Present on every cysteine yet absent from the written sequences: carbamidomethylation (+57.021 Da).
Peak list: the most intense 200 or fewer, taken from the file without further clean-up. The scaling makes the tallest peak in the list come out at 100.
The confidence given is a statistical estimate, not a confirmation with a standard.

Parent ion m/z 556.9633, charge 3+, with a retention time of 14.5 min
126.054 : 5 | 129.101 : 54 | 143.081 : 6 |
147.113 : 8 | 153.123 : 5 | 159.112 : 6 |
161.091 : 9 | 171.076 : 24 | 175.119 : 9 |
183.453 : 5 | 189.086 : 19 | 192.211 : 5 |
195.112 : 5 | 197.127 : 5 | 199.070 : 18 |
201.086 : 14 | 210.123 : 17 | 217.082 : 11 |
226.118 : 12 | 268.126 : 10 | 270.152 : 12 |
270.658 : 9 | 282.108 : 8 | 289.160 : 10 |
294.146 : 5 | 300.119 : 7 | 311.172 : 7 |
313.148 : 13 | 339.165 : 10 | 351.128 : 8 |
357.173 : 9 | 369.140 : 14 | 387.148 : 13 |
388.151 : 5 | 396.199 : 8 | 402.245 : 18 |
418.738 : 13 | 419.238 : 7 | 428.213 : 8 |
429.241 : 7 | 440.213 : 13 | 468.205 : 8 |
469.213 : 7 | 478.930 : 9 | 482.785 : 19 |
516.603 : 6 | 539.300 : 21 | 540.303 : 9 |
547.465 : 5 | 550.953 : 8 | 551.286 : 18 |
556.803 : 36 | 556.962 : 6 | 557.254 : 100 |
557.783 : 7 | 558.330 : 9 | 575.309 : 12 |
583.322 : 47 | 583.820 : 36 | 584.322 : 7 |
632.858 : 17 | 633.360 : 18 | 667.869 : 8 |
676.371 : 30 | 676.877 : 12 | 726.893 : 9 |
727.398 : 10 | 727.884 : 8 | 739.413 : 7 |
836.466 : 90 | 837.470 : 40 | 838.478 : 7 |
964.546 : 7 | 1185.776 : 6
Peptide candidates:
1. ESTSVSNKPTVHINR (90%)
Intensity explained: 52%; Bonds covered: 11 of 14; Source protein: SWI/SNF chromatin remodeling complex subunit swsn-7 (swsn-7, Q09441); Organism: Caenorhabditis elegans; Order not shown by the fragments: E1-S2, S6-N7, T10-V11
Ions assigned:
175.119 y1
189.086 a2
199.070 b2-18
217.082 b2
270.152 y4(2+)
289.160 y2
300.119 b3-18
311.172 y5-17(2+)
387.148 b4-18
388.151 b4-18 iso1
402.245 y3
418.738 y7(2+)
419.238 y7(2+) iso1
429.241 VSNK internal
482.785 y8(2+)
539.300 y4
540.303 y4 iso1
550.953 precursor-18(3+)
551.286 precursor-17(3+)
583.322 y10(2+)
583.820 y10(2+) iso1
584.322 y10(2+) iso2
632.858 y11(2+)
633.360 y11(2+) iso1
667.869 y12-17(2+)
676.371 y12(2+)
676.877 y12(2+) iso1
726.893 y13(2+)
727.398 y13(2+) iso1
739.413 y6
836.466 y7
837.470 y7 iso1
838.478 y7 iso2

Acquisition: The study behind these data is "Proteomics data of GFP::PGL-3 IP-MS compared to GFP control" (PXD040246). The sample comes from Caenorhabditis elegans. The sample: material: embryos; treatment: heat stress (26 °C); extract: GFP-Trap immunoprecipitation. Proteins were digested with trypsin. Run on Orbitrap Exploris 480, fragmented with HCD.